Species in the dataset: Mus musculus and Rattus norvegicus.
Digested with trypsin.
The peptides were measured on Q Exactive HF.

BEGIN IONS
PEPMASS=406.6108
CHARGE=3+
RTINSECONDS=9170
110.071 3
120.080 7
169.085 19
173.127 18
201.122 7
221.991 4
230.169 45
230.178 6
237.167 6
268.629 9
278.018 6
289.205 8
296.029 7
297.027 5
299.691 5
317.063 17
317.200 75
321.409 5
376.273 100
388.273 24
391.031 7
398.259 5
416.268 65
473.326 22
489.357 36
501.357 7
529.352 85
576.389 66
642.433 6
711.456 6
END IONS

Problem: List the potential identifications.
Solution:
1. [TMT6plex]-SVLISLK[TMT6plex] [strong]
2. [TMT6plex]-SVIISIK[TMT6plex] [very weak]
Mass alone cannot separate the I and L versions.

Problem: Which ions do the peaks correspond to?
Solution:
- 376.273: y1
- 489.357: y2
- 576.389: y3
- 317.200: b1
- 416.268: b2
- 529.352: b3
- 642.433: b4
- 398.259: b2-H2O
- 711.456: b5-H2O
- 289.205: a1
- 388.273: a2
- 501.357: a3
- 173.127: internal-IS-CO
- 201.122: internal-IS
- 230.169: cleaved tag

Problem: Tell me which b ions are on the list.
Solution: b1, b2, b3 and b4.

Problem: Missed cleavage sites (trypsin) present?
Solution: There are none.

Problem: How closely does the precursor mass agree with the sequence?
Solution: The theoretical value, m/z 406.6126, yields a relative error of -4.5 ppm.